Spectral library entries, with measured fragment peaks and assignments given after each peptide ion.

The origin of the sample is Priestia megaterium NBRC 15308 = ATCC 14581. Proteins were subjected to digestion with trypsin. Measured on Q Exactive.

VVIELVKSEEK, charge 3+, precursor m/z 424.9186
-----
101.11(16) (imm. K);
102.06(64) (imm. E);
104.05(38);
110.07(34);
120.08(105);
129.10(536) (y1-H2O+);
130.09(192) (y1-NH3+);
136.08(20);
143.08(31);
147.11(162) (y1+);
170.12(14);
171.15(999) (a2+);
175.12(19);
180.11(26);
185.16(423) (int. VI-CO);
187.11(13);
191.08(13);
195.11(25);
197.13(81);
199.14(174) (b2+);
201.09(14);
213.12(14);
213.16(125) (int. VI);
215.14(496) (int. IE-CO);
217.08(41) (int. SE);
219.15(47);
222.12(21);
225.12(28) (int. IE-H2O);
228.17(63) (int. VK);
240.13(57);
243.13(497) (int. IE);
244.16(32);
258.14(214) (y2-H2O+);
276.15(148) (y2+);
327.17(17) (int. KSE-H2O);
341.22(104);
342.20(80) (int. VIE);
345.18(31) (int. KSE);
346.12(42) (int. SEE);
356.22(126) (int. IEL);
360.20(24) (y6++);
373.17(14);
387.19(55) (y3-H2O+);
405.20(17) (y3+);
428.29(13);
455.28(28) (int. VIEL);
456.21(29);
474.22(77) (y4-H2O+);
492.23(279) (y4+);
539.32(33);
557.33(36);
573.29(21);
602.31(76) (y5-H2O+);
620.32(267) (y5+);
668.36(26);
686.37(28);
701.38(18) (y6-H2O+);
719.39(166) (y6+);
814.46(17) (y7-H2O+);
815.42(14);
832.47(254) (y7+);
943.51(139) (y8-H2O+);
961.52(143) (y8+);
1074.60(52) (y9+)
-----
Posterior probability: 0.99

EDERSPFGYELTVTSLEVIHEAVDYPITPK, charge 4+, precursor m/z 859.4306
-----
243.13(161) (int. EL);
244.17(820) (y2+);
267.11(152) (int. HE);
267.15(324);
284.16(89);
293.11(149) (int. YE);
295.14(187);
301.19(167);
308.16(239);
312.19(170) (int. PIT);
320.13(79);
326.17(180);
345.21(248) (y3+);
392.14(71);
393.25(96);
423.71(74);
431.21(127) (int. TSLE);
433.17(85);
457.24(91);
527.24(114);
530.22(112) (b4+);
537.34(153) (y5-H2O+);
539.21(127);
541.73(103);
552.24(257);
555.35(547) (y5+);
599.23(69) (b5-H2O+);
635.32(148) (y11++);
701.40(70);
715.30(129);
718.42(999) (y6+);
780.43(105);
809.41(111);
829.39(106);
833.43(154) (y7+);
837.38(231);
843.37(120) (b7-H2O+);
861.38(178) (b7+);
871.43(120);
893.44(87);
900.38(299) (b8-H2O+);
918.39(514) (b8+);
927.44(89);
966.44(232);
1003.54(113) (y9+);
1053.47(84);
1063.45(295) (b9-H2O+);
1066.55(201);
1079.54(165);
1081.44(348) (b9+);
1082.46(144);
1093.53(149);
1132.59(424) (y10+);
1180.63(113);
1192.49(116) (b10-H2O+);
1194.58(143);
1210.49(379) (b10+);
1269.65(491) (y11+);
1295.64(109);
1382.73(121) (y12+);
1406.61(113) (b12-H2O+);
1481.79(72) (y13+);
1678.21(81);
1912.00(281) (y17+)
-----
Posterior probability: 0.99

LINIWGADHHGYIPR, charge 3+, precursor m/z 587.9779
-----
127.09(33);
129.07(33) (int. GA);
129.10(188);
130.06(68);
130.09(51);
132.08(38);
136.08(184) (imm. Y);
140.08(39);
141.10(92);
143.12(60);
147.11(99);
155.12(112);
158.09(71) (y1-NH3+);
159.09(289) (imm. W);
166.09(47);
170.06(35);
172.11(43);
175.12(273) (y1+);
182.13(58);
183.11(139);
185.17(40);
195.09(34) (int. HG);
199.18(999) (a2+);
200.14(488) (int. IN-CO);
204.13(51);
207.11(47);
210.12(37);
211.11(35);
217.14(121);
227.17(233) (b2+);
228.13(208) (int. IN);
232.14(71);
249.16(40);
253.09(74) (int. DH);
255.14(226) (y2-NH3+);
258.10(48);
272.17(454) (y2+);
275.13(102) (int. HH);
276.17(120);
340.14(33);
341.22(376) (b3+);
353.16(41);
385.25(111) (y3+);
471.23(130) (int. NIWG);
522.21(79);
539.23(29);
548.32(101) (y4+);
552.77(81) (y10-H2O++);
590.29(122);
605.34(766) (y5+);
701.32(38);
719.33(125);
742.40(838) (y6+);
768.37(33);
844.42(278);
879.46(653) (y7+);
932.39(92);
994.48(62) (y8+);
1122.54(489) (y10+);
1273.58(117);
1290.60(225) (y11-H2O+);
1308.62(268) (y11+);
1309.59(37);
1437.22(39)
-----
Posterior probability: 0.99